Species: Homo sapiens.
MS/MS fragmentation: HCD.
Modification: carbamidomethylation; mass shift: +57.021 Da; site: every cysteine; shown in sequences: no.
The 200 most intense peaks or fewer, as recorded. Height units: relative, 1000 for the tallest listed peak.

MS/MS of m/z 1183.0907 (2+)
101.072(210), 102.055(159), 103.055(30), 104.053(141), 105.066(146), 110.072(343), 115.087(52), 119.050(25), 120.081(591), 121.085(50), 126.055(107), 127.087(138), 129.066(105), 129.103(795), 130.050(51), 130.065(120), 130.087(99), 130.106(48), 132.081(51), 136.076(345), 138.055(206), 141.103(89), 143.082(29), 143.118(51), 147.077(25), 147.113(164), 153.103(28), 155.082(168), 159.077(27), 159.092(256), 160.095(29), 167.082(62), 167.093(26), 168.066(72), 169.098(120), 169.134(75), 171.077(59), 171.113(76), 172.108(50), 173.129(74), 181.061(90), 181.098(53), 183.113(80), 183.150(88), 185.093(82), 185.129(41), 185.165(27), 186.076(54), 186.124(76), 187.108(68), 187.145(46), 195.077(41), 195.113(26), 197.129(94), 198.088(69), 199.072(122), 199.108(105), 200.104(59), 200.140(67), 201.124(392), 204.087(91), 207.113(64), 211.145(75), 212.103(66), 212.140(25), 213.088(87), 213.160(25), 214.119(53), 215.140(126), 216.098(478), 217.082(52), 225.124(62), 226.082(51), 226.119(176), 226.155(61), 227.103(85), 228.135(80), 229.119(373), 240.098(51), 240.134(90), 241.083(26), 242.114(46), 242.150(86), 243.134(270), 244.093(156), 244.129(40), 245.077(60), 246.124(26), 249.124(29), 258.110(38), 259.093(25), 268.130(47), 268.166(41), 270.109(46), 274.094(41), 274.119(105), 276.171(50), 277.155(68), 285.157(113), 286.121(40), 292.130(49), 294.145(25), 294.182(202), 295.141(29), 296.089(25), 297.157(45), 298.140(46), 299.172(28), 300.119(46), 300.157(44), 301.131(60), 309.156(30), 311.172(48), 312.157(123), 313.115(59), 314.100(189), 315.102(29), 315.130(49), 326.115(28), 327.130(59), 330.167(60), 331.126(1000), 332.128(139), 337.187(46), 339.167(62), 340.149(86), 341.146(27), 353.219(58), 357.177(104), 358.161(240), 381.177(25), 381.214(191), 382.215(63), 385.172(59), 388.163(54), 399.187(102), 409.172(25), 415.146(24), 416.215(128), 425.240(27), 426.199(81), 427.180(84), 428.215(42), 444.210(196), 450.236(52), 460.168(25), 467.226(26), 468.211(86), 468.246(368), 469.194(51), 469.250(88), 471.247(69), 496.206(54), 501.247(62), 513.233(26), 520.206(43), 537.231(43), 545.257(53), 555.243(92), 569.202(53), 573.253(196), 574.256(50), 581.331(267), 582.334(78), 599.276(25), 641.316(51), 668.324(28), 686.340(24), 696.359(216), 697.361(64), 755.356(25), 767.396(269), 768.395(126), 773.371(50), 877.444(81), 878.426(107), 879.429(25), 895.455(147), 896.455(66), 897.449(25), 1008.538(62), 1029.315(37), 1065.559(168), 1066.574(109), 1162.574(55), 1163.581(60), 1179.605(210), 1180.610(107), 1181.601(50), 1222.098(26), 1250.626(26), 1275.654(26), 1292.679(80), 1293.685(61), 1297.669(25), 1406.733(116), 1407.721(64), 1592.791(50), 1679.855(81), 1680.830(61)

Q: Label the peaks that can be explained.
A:
* 147.113 = y1
* 294.182 = y2
* 381.214 = y3
* 468.246 = y4
* 581.331 = y5
* 696.359 = y6
* 767.396 = y7
* 895.455 = y8
* 1008.538 = y9
* 1065.559 = y10
* 1179.605 = y11
* 1292.679 = y12
* 1406.733 = y13
* 1679.855 = y15
* 216.098 = b2
* 331.126 = b3
* 444.210 = b4
* 573.253 = b5
* 686.340 = b6
* 773.371 = b7
* 129.103 = y1-18
* 130.087 = y1-17
* 276.171 = y2-18
* 277.155 = y2-17
* 450.236 = y4-18
* 877.444 = y8-18
* 878.426 = y8-17
* 1162.574 = y11-17
* 1275.654 = y12-17
* 198.088 = b2-18
* 199.072 = b2-17
* 313.115 = b3-18
* 314.100 = b3-17
* 426.199 = b4-18
* 427.180 = b4-17
* 555.243 = b5-18
* 668.324 = b6-18
* 755.356 = b7-18
* 416.215 = a4
* 545.257 = a5
* 143.118 = int(GL-28)
* 171.113 = int(GL)
* 172.108 = int(QA-28)
* 173.129 = int(LS-28)
* 183.113 = int(LS-18)
* 200.104 = int(QA)
* 200.140 = int(NL-28)
* 201.124 = int(LS)
* 215.140 = int(LE-28)
* 225.124 = int(LE-18)
* 228.135 = int(NL)
* 229.119 = int(DL)
* 242.150 = int(LQ)
* 243.134 = int(LE)
* 244.093 = int(QD)
* 246.124 = int(SW-28)
* 274.119 = int(SW)
* 285.157 = int(LNG)
* 299.172 = int(GLQ)
* 300.157 = int(ADL)
* 301.131 = int(WN)
* 312.157 = int(ELS-18)
* 315.130 = int(QAD)
* 330.167 = int(ELS)
* 340.149 = int(DLE-18)
* 357.177 = int(QDL)
* 358.161 = int(DLE)
* 388.163 = int(SWN)
* 428.215 = int(LQAD)
* 471.247 = int(DLEL)
* 501.247 = int(LSWN)
* 101.072 = imm Q
* 102.055 = imm E
* 120.081 = imm F
* 159.092 = imm W
* 121.085 = imm F isotope
* 160.095 = imm W isotope
* 315.102 = b3-17 isotope
* 332.128 = b3 isotope
* 382.215 = y3 isotope
* 469.250 = y4 isotope
* 574.256 = b5 isotope
* 582.334 = y5 isotope
* 697.361 = y6 isotope
* 768.395 = y7 isotope
* 879.429 = y8-17 isotope
* 896.455 = y8 isotope
* 1163.581 = y11-17 isotope
* 1180.610 = y11 isotope
* 1293.685 = y12 isotope

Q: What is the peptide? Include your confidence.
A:
#1 SQDLELSWNLNGLQADLSSFK [99%]

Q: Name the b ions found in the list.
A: b2, b3, b4, b5, b6 and b7.